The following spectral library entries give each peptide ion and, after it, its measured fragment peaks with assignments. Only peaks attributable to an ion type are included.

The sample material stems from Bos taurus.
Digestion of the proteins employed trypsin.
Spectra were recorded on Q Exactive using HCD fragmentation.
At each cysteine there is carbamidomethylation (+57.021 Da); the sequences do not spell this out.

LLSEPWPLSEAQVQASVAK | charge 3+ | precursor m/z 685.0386
147.113 | 39.2 = y1
159.092 | 28.2 = Imm-W
199.181 | 100.0 = a2
200.139 | 29.3 = y2-H2O
201.124 | 44.8 = y2-NH3
227.177 | 63.1 = b2
404.247 | 21.0 = y4
586.321 | 26.4 = y6-NH3
603.344 | 61.3 = y6
664.364 | 29.9 = y13^2
698.390 | 18.6 = a6
702.414 | 43.3 = y7
708.360 | 17.5 = b6-H2O
726.378 | 42.1 = b6
830.477 | 37.9 = y8
901.513 | 26.8 = y9
1117.581 | 29.8 = y11
1327.731 | 25.5 = y13
Estimated probability: 0.99

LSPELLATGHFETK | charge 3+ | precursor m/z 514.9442
147.113 | 38.9 = y1
173.128 | 100.0 = a2
183.113 | 20.2 = b2-H2O
201.124 | 64.5 = b2
248.162 | 15.5 = y2
448.242 | 33.6 = y12^3
524.279 | 6.8 = y4
718.349 | 8.3 = y6
819.405 | 14.0 = y7
890.446 | 22.4 = y8
1003.514 | 12.5 = y9
1116.606 | 11.1 = y10
Estimated probability: 0.99

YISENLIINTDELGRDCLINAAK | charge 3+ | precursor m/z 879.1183
147.112 | 7.7 = y1
200.139 | 5.1 = y2-H2O
201.123 | 6.7 = y2-NH3
227.175 | 5.2 = int LI
228.133 | 5.4 = int NL
244.093 | 3.9 = int EN
249.159 | 100.0 = a2
277.155 | 24.1 = b2
331.124 | 10.1 = int SEN
346.175 | 4.5 = b3-H2O
357.176 | 5.0 = int ENL
364.186 | 4.0 = b3
403.228 | 10.0 = y4
444.208 | 14.0 = int ISEN
590.240 | 9.6 = b5-NH3
680.356 | 5.2 = y12^2
703.328 | 8.7 = b6-NH3
720.366 | 5.0 = b6
789.417 | 5.8 = y7
845.416 | 21.1 = y15^2
873.440 | 11.0 = precursor-NH3^3
901.958 | 71.4 = y16^2
958.501 | 57.0 = y17^2
1015.037 | 14.6 = y18^2
1072.051 | 23.1 = y19^2
1136.575 | 15.4 = y20^2
1171.086 | 7.3 = y21-H2O^2
1171.578 | 18.5 = y21-NH3^2
1180.109 | 97.2 = y21^2
Estimated probability: 0.99

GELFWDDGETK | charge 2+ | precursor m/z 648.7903
147.113 | 44.4 = y1
159.076 | 24.2 = a2
159.091 | 77.1 = Imm-W
169.061 | 10.6 = b2-H2O
187.071 | 51.7 = b2
248.159 | 16.0 = y2
272.161 | 16.2 = a3
300.155 | 43.1 = b3
434.223 | 14.7 = y4
549.250 | 23.6 = y5
664.276 | 45.2 = y6
850.354 | 100.0 = y7
997.427 | 67.1 = y8
1110.506 | 12.5 = y9
Estimated probability: 0.99